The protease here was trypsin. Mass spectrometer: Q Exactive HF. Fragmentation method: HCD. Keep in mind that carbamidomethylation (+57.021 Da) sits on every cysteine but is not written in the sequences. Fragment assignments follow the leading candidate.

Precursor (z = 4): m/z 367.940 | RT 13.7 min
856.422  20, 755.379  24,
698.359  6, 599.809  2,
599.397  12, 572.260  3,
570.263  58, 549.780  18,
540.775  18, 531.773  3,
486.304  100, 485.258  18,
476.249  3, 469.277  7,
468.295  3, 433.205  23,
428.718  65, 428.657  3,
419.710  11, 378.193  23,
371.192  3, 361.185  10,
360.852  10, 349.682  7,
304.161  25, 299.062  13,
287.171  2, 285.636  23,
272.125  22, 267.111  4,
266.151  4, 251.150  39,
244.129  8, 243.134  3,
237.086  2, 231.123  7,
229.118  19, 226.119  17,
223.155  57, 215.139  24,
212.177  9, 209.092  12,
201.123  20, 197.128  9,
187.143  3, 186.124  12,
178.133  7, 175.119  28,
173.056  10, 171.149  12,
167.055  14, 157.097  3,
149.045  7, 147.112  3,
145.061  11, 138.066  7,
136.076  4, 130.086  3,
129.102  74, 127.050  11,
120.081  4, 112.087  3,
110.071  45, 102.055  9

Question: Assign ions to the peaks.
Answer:
175.119 → y_1 +R
304.161 → y_2 +E
433.205 → y_3 +E
570.263 → y_4 +H
285.636 → y_4 2+
698.359 → y_5 +K
349.682 → y_5 2+
755.379 → y_6 +G
378.193 → y_6 2+
856.422 → y_7 +T
428.718 → y_7 2+
485.258 → y_8 2+ +I
549.780 → y_9 2+ +E
173.056 → b_2 +DG
272.125 → b_3 +V
371.192 → b_4 +V
419.710 → y_7-H2O 2+
476.249 → y_8-H2O 2+
540.775 → y_9-H2O 2+
145.061 → a_2
244.129 → a_3
129.102 → internal GV-CO
157.097 → internal GV
186.124 → internal GK
187.143 → internal IT-CO
197.128 → internal IT-H2O
201.123 → internal VE-CO
215.139 → internal IT
229.118 → internal VE
243.134 → internal EI
267.111 → internal HE
287.171 → internal TGK
102.055 → immonium E
110.071 → immonium H
112.087 → immonium R-NH3

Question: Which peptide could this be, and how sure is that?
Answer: DGVVEITGKHEER - 99%

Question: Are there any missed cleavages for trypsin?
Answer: The enzyme failed to cut after K9, giving a count of 1.

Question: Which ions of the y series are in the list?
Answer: y1, y2, y3, y4, y5, y6, y7, y8 and y9.

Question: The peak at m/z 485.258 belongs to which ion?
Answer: Assignment for m/z 485.258: y_8 2+, i.e. the last 8 residues (ITGKHEER), charge 2+.